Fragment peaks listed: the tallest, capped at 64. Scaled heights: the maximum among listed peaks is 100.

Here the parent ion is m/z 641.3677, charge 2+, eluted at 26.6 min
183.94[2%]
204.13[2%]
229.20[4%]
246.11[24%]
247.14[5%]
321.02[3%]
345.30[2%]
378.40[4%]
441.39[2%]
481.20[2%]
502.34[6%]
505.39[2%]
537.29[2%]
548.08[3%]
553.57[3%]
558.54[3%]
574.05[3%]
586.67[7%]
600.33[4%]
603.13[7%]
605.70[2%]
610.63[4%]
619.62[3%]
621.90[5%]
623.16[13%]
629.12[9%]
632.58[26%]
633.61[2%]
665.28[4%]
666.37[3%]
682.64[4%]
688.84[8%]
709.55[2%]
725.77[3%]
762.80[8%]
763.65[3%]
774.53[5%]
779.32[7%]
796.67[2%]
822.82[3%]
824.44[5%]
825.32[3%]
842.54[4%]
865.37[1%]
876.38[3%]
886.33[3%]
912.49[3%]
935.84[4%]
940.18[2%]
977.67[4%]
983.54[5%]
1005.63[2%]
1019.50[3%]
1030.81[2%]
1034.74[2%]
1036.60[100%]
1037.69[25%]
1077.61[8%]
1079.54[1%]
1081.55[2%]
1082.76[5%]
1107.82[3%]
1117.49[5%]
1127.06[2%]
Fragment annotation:
y2-17: 229.20
y2: 246.11
p-18^2+: 632.58
b8: 824.44
b8 iso1: 825.32
y9: 983.54
b10-17: 1019.50
b10: 1036.60
b10 iso1: 1037.69
Putative peptide: RAAELIAVPDAR 90%
Mods: none
Chemical formula: C55H96N18O17
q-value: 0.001
Protein: Diol dehydratase small subunit (pduE, A0A1F2PGS5)
Neutral mass: 1280.721 Da
Order taken from the database: R1-A3, E4-V8, P9-D10, A11-R12

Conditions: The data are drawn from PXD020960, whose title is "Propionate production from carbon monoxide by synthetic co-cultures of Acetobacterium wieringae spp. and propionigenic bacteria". The study covers Acetobacterium wieringae and Anaerotignum neopropionicum DSM 3847. Recorded for this sample: strain: Acetobacterium wieringae strain JM + Anaerotignum neopropionicum DSM 3847; material: cell pellet; treatment: carbon monoxide with 20 mM acetate; medium: basal medium with 1 mM formate, 0.1 g/L yeast extract, 20 mM acetate, CO/N2/CO2 (50:30:20) headspace; time: day 15; extract: SDS lysate, in-gel trypsin digest; fraction: gel slice 4. The proteins had been digested by trypsin. The spectra come from LTQ Orbitrap, and fragmentation was by CID. Expect fragment mass errors of up to 0.5 m/z.